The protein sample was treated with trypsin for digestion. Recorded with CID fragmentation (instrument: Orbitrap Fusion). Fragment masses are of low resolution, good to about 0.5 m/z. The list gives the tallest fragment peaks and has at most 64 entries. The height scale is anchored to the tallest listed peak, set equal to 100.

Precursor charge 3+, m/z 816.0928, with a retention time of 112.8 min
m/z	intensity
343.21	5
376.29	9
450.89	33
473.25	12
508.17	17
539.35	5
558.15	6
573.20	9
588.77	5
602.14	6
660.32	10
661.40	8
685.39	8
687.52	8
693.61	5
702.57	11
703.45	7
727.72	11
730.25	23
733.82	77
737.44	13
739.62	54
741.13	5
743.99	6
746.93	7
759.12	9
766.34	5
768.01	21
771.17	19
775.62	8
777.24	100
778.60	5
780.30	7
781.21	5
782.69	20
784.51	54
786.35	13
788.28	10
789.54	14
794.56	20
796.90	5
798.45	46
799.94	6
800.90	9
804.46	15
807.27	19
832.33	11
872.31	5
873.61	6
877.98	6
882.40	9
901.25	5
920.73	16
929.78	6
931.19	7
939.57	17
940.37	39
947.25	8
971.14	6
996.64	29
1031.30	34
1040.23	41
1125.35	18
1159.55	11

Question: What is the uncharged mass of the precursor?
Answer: The calculation (m/z − 1.00728) × 3 returns 2445.257 Da.

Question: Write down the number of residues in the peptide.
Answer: 19 residues in total.

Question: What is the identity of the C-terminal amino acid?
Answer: Valine (V).

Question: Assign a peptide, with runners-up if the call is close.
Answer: [TMT6plex]-K[TMT6plex]PTDGASSSNC[Carbamidomethyl]VTDISHLV (0.99)

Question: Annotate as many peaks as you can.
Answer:
777.24 → b18+++
784.51 → y7
739.62 → b17+++
1040.23 → b16++
940.37 → b14++
1031.30 → b16-H2O++
450.89 → b4++
996.64 → b15++
782.69 → b11++
939.57 → b5-H2O
832.33 → b12++
702.57 → b10++
766.34 → y7-H2O

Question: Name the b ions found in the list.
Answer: b4, b10, b11, b12, b14, b15, b16, b17 and b18.